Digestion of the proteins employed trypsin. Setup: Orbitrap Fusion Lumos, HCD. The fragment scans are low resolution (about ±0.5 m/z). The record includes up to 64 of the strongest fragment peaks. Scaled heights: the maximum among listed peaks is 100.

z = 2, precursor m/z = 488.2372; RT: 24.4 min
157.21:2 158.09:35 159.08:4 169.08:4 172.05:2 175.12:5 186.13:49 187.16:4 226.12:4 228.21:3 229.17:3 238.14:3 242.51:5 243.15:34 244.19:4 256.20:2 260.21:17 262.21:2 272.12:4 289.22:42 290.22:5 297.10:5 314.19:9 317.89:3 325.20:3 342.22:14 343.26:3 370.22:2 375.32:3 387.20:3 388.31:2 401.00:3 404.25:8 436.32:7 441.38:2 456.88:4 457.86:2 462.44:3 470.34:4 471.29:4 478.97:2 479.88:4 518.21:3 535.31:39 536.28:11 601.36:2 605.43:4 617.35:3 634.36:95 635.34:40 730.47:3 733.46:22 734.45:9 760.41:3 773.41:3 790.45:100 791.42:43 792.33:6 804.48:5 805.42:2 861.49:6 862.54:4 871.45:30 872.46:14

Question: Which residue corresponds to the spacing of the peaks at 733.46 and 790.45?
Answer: The difference is 56.99, which corresponds to glycine (G), residue mass 57.02.

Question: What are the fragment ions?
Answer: 175.12 y1+ | 289.22 y2+ | 404.25 y3+ | 535.31 y4+ | 634.36 y5+ | 733.46 y6+ | 790.45 y7+ | 861.49 y8+ | 186.13 b2+ | 243.15 b3+ | 342.22 b4+ | 441.38 b5+ | 157.21 y1-H2O+ | 617.35 y5-NH3+ | 169.08 b2-NH3+ | 226.12 b3-NH3+ | 325.20 b4-NH3+ | 158.09 a2+ | 314.19 a4+ | 536.28 y4+ 13C | 635.34 y5+ 13C | 734.45 y6+ 13C | 791.42 y7+ 13C | 862.54 y8+ 13C

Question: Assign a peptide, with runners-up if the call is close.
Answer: NAGVVMDNR (confidence 99%)

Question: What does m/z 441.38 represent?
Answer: At m/z 441.38: b5+, corresponding to the first 5 residues (NAGVV), charge 1+.

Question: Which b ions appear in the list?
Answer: b2, b3, b4 and b5.